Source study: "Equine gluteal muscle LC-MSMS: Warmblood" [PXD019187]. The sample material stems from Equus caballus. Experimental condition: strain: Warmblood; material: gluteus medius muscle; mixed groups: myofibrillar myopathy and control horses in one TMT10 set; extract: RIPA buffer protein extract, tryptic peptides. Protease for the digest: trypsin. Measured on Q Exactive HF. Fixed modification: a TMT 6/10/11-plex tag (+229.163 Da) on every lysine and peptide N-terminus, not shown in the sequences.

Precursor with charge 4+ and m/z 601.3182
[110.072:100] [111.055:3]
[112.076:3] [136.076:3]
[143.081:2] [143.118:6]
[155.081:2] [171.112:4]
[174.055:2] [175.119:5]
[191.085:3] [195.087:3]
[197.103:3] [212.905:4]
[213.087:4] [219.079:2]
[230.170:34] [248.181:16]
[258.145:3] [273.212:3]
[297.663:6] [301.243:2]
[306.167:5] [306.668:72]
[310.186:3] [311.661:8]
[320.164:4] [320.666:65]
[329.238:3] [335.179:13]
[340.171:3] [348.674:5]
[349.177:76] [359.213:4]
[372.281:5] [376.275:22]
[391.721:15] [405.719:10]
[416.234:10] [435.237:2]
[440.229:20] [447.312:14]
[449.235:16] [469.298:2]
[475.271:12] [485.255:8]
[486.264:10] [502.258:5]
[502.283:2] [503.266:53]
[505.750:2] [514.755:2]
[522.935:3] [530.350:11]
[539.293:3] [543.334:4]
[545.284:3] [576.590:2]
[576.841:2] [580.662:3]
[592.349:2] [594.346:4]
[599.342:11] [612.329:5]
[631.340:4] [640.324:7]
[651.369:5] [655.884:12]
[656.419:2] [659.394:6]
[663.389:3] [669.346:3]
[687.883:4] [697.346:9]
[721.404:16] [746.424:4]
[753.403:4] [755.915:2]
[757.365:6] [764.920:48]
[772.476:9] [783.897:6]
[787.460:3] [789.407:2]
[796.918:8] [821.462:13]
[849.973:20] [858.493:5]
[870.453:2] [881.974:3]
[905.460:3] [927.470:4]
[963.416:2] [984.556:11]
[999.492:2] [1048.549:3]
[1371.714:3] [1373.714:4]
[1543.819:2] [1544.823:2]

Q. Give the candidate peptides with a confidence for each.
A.
#1 EGSHGLSMLGRPDIEM(ox)AK	0.99

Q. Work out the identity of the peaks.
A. 376.275 y1 +K; 447.312 y2 +A; 594.346 y3 +M(ox); 1048.549 y7; 631.340 y9++ +GR; 687.883 y10++ +L; 753.403 y11++ +M; 796.918 y12++ +S; 881.974 y14++ +GL; 359.213 b1 +E; 416.234 b2 +G; 503.266 b3 +S; 640.324 b4 +H; 320.666 b4++; 697.346 b5 +G; 349.177 b5++; 405.719 b6++ +L; 449.235 b7++ +S; 514.755 b8++ +M; 783.897 b13++; 522.935 b13+++; 530.350 y3-CH4SO; 659.394 y4-CH4SO; 772.476 y5-CH4SO; 984.556 y7-CH4SO; 599.342 y9-CH4SO++; 655.884 y10-CH4SO++; 721.404 y11-CH4SO++; 764.920 y12-CH4SO++; 849.973 y14-CH4SO++; 485.255 b3-H2O; 311.661 b4-H2O++; 340.171 b5-H2O++; 440.229 b7-H2O++; 505.750 b8-H2O++; 669.346 b11-NH3++; 475.271 a3; 612.329 a4; 143.118 int(GL-CO); 171.112 int(GL); 191.085 int(SM-CO); 195.087 int(HG); 213.087 int(PD); 219.079 int(SM); 258.145 int(GLS); 110.072 immonium H; 230.170 whole tag

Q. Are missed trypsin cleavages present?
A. The peptide contains none.

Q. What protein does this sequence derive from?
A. Nebulin (NEB, F6U1P4), residues 6979 to 6996.

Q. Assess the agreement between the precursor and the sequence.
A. -2.6 ppm, based on a calculated m/z of 601.3198.

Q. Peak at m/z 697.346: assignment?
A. What appears at m/z 697.346 is b5, namely the first 5 residues (EGSHG), charge 1+.